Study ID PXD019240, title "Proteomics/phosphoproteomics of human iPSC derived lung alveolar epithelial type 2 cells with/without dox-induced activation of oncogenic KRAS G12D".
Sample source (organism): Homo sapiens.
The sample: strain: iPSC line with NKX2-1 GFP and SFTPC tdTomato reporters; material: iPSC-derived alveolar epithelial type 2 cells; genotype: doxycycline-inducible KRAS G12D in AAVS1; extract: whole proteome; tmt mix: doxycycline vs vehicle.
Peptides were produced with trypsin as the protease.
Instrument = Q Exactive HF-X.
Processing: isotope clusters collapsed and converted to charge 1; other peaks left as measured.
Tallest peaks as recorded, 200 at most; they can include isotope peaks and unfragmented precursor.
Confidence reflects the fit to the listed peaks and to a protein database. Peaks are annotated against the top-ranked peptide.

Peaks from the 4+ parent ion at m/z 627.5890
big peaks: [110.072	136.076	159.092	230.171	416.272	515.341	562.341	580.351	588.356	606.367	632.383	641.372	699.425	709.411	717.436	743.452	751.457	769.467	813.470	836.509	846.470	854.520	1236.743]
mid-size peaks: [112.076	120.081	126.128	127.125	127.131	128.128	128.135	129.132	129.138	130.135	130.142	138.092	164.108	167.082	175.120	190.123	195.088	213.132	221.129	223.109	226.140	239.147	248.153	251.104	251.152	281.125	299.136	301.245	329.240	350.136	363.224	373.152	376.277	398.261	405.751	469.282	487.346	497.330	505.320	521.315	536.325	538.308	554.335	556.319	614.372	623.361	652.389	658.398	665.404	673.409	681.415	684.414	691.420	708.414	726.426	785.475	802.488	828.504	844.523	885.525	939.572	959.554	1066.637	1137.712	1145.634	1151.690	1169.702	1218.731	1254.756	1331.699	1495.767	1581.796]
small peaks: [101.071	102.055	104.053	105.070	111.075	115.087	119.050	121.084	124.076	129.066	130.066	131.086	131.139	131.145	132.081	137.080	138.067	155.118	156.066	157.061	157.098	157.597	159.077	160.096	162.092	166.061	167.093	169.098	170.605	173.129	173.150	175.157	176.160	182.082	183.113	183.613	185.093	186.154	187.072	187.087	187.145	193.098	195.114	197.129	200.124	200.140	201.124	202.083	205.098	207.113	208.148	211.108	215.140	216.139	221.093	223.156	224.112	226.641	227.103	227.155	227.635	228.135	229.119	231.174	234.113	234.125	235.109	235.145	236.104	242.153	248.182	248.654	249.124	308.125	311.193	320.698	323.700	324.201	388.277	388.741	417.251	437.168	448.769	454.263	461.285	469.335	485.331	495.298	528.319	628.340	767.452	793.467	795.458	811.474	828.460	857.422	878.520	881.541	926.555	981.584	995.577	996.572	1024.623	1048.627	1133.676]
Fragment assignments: 376.277 = y1 +K(+229.16), 505.320 = y2 +E, 652.389 = y3 +F, 709.411 = y4 +G, 846.470 = y5 +H, 959.554 = y6 +L, 1145.634 = y7 +W, 1331.699 = y9 +GE, 1581.796 = y11 +SY, 329.240 = b1 +(+229.16)-V, 416.272 = b2 +S, 515.341 = b3 +V, 699.425 = b5 +PS, 813.470 = b6 +N, 926.555 = b7 +L, 828.460 = y5-H2O, 398.261 = b2-H2O, 497.330 = b3-H2O, 681.415 = b5-H2O, 795.458 = b6-H2O, 995.577 = b8-H2O, 301.245 = a1, 388.277 = a2, 487.346 = a3, 785.475 = a6, 281.125 = int PSN-H2O, 299.136 = int PSN, 308.125 = int SYG, 350.136 = int YGE, 373.152 = int GEW, 437.168 = int SYGE, 102.055 = imm(E), 110.072 = imm(H), 120.081 = imm(F), 136.076 = imm(Y), 159.092 = imm(W), 230.171 = intact tag, 126.128 = reporter ion, 127.125 = reporter ion, 127.131 = reporter ion, 128.128 = reporter ion, 128.135 = reporter ion, 129.132 = reporter ion, 129.138 = reporter ion, 130.135 = reporter ion, 130.142 = reporter ion, 131.139 = reporter ion, 131.145 = reporter ion, 111.075 = imm(H) M+1, 121.084 = imm(F) M+1, 137.080 = imm(Y) M+1, 160.096 = imm(W) M+1, 231.174 = intact tag M+1
Best hit: (+229.16)-VSVPSNLSYGEWLHGFEK(+229.16)
Conf.: very strong
PTMs: a TMT 6/10/11-plex tag on the N-terminus and a TMT 6/10/11-plex tag on K18
Chemical formula: C111[13C]8H177N25[15N]2O32
Calculated mass: 2506.3262 Da
Precursor error: +0.3 ppm
Cleavages seen: 14 of 17
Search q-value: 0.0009
Precursor neutral mass: 2506.327 Da
Residues whose order the peaks leave open: P4-S5, S8-Y9, G10-E11